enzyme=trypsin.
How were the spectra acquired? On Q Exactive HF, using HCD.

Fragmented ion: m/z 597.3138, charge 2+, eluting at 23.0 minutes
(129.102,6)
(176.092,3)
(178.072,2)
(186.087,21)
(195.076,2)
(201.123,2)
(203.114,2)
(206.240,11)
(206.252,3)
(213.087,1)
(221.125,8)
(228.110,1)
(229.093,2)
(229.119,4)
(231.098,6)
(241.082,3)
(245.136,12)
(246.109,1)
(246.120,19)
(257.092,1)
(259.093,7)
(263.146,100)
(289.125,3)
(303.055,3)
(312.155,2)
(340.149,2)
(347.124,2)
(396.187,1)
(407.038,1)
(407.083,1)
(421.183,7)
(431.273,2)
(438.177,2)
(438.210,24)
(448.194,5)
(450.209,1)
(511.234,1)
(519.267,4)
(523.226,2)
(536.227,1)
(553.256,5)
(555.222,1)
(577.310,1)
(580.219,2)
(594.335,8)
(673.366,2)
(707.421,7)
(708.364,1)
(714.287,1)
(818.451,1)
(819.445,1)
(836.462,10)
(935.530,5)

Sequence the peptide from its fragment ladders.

Since the precursor at m/z 597.3138 has charge 2+, its neutral mass is 1192.613 Da.

The y series is read from the C-terminus and starts from water plus a proton (19.018):
y(n) 431.273: +412.255 = an unread stretch
y(n) 594.335: +163.062 = Y
y(n) 707.421: +113.086 = L/I
y(n) 836.462: +129.041 = E
y(n) 935.530: +99.068 = V
Last y ion to MH+: 258.09 = maybe E + E

Putting the steps together: [258.09 Da]VELY[412.255 Da]. This is not a full sequence. Read L as L or I.

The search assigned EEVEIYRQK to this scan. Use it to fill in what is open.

The gap of 258.09 is EE, calculated 258.085.
The gap of 412.255 is RQK, calculated 412.255.
Its calculated mass is 1192.609 Da, and the precursor gives 1192.613.

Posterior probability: 99%
Fragment assignments: y3 431.273; y4 594.335; y5 707.421; y6 836.462; y7 935.530; b2 259.093; y1-H2O 129.102; y4-NH3 577.310; y6-H2O 818.451; b2-H2O 241.082; b3-H2O 340.149; a2 231.098